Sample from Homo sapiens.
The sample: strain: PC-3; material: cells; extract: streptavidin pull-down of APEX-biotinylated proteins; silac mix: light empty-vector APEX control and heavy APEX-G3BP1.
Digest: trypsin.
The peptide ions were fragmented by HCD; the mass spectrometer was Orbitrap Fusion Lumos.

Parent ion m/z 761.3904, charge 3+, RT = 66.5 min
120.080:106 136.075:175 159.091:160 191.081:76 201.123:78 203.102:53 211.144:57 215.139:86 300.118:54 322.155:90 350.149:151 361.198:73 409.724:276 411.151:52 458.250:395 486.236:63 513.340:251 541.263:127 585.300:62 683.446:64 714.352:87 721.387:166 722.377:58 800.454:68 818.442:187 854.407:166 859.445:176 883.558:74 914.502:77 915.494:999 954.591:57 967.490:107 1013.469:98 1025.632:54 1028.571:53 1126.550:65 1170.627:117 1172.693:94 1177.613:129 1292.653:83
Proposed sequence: EIWGVEPSDLQIPPPNIPR[+10.0083]D (confidence 0.90)
Chemical formula: C97[13C]6H158N22[15N]4O32 | Calculated monoisotopic mass: 2281.1618 Da | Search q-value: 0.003 | Taxon: Homo sapiens | Neutral mass: 2281.149 Da | Order taken from the database: E1-G4, P7-D9, P15-D20
Explained peaks:
120.080 106 unknown
136.075 175 unknown
159.091 160 Imm-W
191.081 76 unknown
201.123 78 unknown
203.102 53 unknown
211.144 57 internal-IP
215.139 86 a2
300.118 54 internal-PSD
322.155 90 unknown
350.149 151 unknown
361.198 73 y6++
409.724 276 y7++
411.151 52 unknown
458.250 395 y8++
486.236 63 b4
513.340 251 unknown
541.263 127 internal-PSDLQ
585.300 62 b5
683.446 64 unknown
714.352 87 b6
721.387 166 y6
722.377 58 unknown
800.454 68 unknown
818.442 187 y7
854.407 166 unknown
859.445 176 unknown
883.558 74 unknown
914.502 77 unknown
915.494 999 y8
954.591 57 unknown
967.490 107 unknown
1013.469 98 b9
1025.632 54 unknown
1028.571 53 y9
1126.550 65 b10
1170.627 117 unknown
1172.693 94 unknown
1177.613 129 unknown
1292.653 83 unknown